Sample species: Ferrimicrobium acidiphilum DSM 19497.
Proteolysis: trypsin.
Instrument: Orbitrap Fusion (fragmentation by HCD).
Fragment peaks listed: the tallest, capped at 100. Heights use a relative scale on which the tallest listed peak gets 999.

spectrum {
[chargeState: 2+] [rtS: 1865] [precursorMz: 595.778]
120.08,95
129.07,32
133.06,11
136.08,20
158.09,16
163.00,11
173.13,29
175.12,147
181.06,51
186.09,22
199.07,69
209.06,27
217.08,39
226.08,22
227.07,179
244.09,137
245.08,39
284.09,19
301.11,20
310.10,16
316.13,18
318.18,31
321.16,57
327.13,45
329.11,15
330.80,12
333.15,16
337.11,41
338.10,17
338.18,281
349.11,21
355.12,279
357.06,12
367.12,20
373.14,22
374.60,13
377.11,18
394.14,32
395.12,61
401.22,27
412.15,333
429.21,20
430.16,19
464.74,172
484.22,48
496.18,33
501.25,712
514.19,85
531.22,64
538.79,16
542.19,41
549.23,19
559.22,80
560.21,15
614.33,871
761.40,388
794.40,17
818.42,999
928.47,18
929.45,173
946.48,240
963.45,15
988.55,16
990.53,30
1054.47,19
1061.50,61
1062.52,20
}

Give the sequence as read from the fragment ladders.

Taking the precursor at m/z 595.778 with its charge of 2+, we get a neutral mass of 1189.541 Da.

y ladder as read from the C-terminus, with water plus a proton (19.018) as the base:
y1 175.12: +156.10 = R
y2 338.18: +163.06 = Y
y3 501.25: +163.07 = Y
y4 614.33: +113.08 = L/I
y5 761.40: +147.07 = F
y6 818.42: +57.02 = G
y7 946.48: +128.06 = Q
y8 1061.50: +115.02 = D
Final y -> MH+: 129.05 = E

In the b series, reading runs from the N-terminus and begins at a proton (1.007):
b2 245.08: +244.07 = a gap, perhaps D + E, or M(+15.99) + P
b3 373.14: +128.06 = Q
b4 430.16: +57.02 = G

For the matched peptide, EDQGFLYYR, the calculated mass is 1189.540 Da. The masses do not tell L from I, so that choice is not read from the ladders.

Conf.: 99%
Assignments: y1 at 175.12 | y2 at 338.18 | y3 at 501.25 | y4 at 614.33 | y5 at 761.40 | y6 at 818.42 | y7 at 946.48 | y8 at 1061.50 | b2 at 245.08 | b3 at 373.14 | b4 at 430.16 | y1-NH3 at 158.09 | y2-NH3 at 321.16 | y3-NH3 at 484.22 | y7-NH3 at 929.45 | b2-H2O at 227.07 | b3-H2O at 355.12 | b4-H2O at 412.15 | b5-H2O at 559.22 | a2 at 217.08 | int(QG) at 186.09 | int(DQ) at 244.09 | int(DQG) at 301.11 | int(GFL) at 318.18 | int(YY) at 327.13 | int(QGF) at 333.15 | immonium F at 120.08 | immonium Y at 136.08